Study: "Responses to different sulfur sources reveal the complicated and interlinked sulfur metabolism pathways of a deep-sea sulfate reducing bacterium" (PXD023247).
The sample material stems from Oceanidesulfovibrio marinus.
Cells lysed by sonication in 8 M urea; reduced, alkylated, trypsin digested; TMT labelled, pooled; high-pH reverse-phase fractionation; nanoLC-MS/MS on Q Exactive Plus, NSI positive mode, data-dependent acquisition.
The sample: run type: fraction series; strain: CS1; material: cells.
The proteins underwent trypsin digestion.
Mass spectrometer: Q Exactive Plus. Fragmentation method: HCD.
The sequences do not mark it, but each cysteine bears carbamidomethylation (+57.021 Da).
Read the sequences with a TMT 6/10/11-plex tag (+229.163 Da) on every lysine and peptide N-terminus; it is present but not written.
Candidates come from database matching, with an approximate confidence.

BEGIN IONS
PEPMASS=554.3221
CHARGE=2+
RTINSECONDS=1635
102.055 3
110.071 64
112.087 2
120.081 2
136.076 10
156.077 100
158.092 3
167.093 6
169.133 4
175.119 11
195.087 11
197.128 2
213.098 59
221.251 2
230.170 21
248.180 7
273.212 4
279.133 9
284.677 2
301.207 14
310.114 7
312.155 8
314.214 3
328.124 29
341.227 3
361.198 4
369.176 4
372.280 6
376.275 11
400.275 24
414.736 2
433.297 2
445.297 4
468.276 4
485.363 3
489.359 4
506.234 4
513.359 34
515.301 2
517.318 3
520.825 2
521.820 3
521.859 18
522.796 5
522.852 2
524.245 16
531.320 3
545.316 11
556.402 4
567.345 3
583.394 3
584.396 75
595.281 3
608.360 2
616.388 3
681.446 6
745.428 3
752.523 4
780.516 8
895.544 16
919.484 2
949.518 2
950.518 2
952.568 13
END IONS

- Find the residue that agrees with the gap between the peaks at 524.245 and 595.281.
  Here the gap is 71.036, a match for alanine (A) with its residue mass of 71.037.

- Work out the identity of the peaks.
  110.071: imm. H, 156.077: y1, 169.133: internal-PV-28, 195.087: y2-18, 197.128: internal-PV, 213.098: y2, 230.170: tag ion, 273.212: a1, 301.207: b1, 310.114: y3-18, 312.155: internal-PVD, 328.124: y3, 369.176: internal-PVDG, 372.280: a2, 400.275: b2, 485.363: a3, 506.234: y5-18, 513.359: b3, 524.245: y5, 545.316: prec-18^2+, 556.402: a4, 584.396: b4, 595.281: y6, 681.446: b5, 752.523: a6, 780.516: b6, 895.544: b7, 952.568: b8

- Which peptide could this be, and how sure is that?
  AVLAPVDGH
ID confidence: firm, 99%

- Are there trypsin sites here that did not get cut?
  It has none.

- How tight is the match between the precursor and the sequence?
  A theoretical m/z of 554.3216 puts the error at +0.9 ppm.